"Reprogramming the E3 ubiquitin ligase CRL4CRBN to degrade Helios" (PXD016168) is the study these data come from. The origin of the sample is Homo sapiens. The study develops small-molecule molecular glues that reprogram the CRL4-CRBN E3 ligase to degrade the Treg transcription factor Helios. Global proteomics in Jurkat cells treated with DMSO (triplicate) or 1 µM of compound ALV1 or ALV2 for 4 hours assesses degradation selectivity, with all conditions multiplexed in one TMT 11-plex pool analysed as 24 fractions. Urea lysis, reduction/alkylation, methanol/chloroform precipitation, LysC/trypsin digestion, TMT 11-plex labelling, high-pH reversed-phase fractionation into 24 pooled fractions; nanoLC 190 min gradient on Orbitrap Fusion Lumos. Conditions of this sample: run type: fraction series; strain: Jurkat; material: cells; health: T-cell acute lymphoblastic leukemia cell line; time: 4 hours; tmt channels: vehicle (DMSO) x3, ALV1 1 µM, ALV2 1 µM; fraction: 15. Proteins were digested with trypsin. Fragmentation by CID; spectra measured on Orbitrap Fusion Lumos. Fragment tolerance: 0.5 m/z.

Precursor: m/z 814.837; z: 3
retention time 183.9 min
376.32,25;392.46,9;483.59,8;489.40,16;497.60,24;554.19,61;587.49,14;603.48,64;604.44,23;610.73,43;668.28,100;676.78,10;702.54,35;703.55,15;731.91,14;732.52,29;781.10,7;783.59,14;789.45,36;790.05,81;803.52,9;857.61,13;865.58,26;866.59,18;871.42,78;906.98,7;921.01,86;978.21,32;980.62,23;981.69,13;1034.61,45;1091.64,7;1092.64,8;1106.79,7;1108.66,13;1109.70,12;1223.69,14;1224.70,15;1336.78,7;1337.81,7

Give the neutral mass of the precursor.
Take the m/z, subtract 1.00728, multiply what remains by 3, and you get 2441.489 Da.

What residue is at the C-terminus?
Lysine, written K.

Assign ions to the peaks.
376.32  y1 +K[TMT6plex]
489.40  y2 +L
603.48  y3 +N
702.54  y4 +V
865.58  y5 +Y
980.62  y6 +D
1108.66  y7 +Q
1223.69  y8 +D
1336.78  y9 +L
587.49  b1 +[TMT6plex]-K[TMT6plex]
783.59  b3 +PV
392.46  b3++
497.60  b5++ +PL
1106.79  b6 +L
554.19  b6++
610.73  b7++ +L
668.28  b8++ +D
731.91  b9++ +Q
789.45  b10++ +D
871.42  b11++ +Y
921.01  b12++ +V
1034.61  b14++ +NL
1091.64  y7-NH3
604.44  y3 M+1
703.55  y4 M+1
866.59  y5 M+1
981.69  y6 M+1
1109.70  y7 M+1
1337.81  y9 M+1

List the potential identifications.
[TMT6plex]-K[TMT6plex]PVPLLLDQDYVNLK[TMT6plex]
Posterior probability: 0.99

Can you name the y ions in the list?
y1, y2, y3, y4, y5, y6, y7, y8 and y9.